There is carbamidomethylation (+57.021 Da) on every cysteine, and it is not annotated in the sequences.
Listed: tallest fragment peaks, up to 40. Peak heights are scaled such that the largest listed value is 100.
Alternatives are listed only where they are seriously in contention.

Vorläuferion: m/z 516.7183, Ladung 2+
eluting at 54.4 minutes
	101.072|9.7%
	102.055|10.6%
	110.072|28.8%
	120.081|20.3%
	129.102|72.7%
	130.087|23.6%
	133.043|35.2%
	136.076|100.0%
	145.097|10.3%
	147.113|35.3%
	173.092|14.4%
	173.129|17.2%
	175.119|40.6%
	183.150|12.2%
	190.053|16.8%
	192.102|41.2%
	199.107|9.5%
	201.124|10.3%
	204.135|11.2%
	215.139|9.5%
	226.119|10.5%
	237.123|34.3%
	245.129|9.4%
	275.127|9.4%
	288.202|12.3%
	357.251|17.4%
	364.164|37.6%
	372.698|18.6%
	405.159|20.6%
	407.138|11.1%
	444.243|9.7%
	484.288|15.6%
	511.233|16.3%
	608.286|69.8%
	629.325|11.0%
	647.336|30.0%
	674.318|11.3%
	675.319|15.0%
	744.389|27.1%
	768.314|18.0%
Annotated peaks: imm. F = 120.081, y(1)-18 = 129.102, y(1)-17 = 130.087, imm. C(cam) = 133.043, imm. Y = 136.076, y(1) = 147.113, y(2) = 204.135, a(2) = 237.123, int. PF = 245.129, y(3) = 364.164, int. CPF = 405.159, b(3)-18 = 407.138, y(4) = 511.233, y(5) = 608.286, y(6) = 768.314
Top candidate: YTCPFCGK
Confidence: very strong, 99%
Mods: only the fixed ones
Molecular formula: C45H65N11O13S2
Monoisotopic mass: 1031.4205 Da
Intensity explained: 55%
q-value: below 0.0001
Neutral mass: 1031.422 Da
Stretches of unproven order: Y1-T2

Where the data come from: Biological source: Dreissena rostriformis bugensis. Experimental condition: material: digestive gland. Proteins were subjected to digestion with trypsin. Run on Q Exactive HF-X.